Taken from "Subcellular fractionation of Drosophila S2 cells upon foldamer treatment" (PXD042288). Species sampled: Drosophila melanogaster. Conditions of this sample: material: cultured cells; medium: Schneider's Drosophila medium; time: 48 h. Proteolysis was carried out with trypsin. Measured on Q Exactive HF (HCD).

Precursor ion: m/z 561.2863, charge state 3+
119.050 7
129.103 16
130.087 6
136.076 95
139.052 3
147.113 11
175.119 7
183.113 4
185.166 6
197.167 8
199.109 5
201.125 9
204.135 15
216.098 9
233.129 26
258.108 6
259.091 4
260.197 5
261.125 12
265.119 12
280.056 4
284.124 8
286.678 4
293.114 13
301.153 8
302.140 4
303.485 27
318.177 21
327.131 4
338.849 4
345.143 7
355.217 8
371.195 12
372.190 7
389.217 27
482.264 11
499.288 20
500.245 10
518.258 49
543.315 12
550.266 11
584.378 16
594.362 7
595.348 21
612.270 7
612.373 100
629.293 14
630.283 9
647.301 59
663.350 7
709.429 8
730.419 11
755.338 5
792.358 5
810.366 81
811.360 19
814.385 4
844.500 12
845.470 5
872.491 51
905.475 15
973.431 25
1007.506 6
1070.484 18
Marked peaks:
| m/z | ion |
|---|---|
| 147.113 | y1 |
| 204.135 | y2 |
| 318.177 | y3 |
| 389.217 | y4 |
| 518.258 | y5 |
| 647.301 | y6 |
| 810.366 | y7 |
| 973.431 | y8 |
| 1070.484 | y9 |
| 499.288 | b4 |
| 612.373 | b5 |
| 709.429 | b6 |
| 355.217 | b6^2+ |
| 872.491 | b7 |
| 129.103 | y1-H2O |
| 130.087 | y1-NH3 |
| 301.153 | y3-NH3 |
| 372.190 | y4-NH3 |
| 500.245 | y5-H2O |
| 629.293 | y6-H2O |
| 792.358 | y7-H2O |
| 482.264 | b4-NH3 |
| 594.362 | b5-H2O |
| 595.348 | b5-NH3 |
| 584.378 | a5 |
| 844.500 | a7 |
| 233.129 | internal PY-CO |
| 258.108 | internal EQ |
| 259.091 | internal EE |
| 261.125 | internal PY |
| 265.119 | internal YE-CO |
| 293.114 | internal YE |
| 371.195 | internal LEQ |
| 136.076 | Y immonium |
Candidate: KLEQLPYYEEANGK
Chance of being right: 0.99
Other possibilities: n/a
Precursor mass error: +0.7 ppm; Explained intensity: 77%; Backbone bonds with an ion: 10 of 13; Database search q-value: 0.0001; Protein's organism: Drosophila melanogaster; Residues the ladder does not order: K1-Q4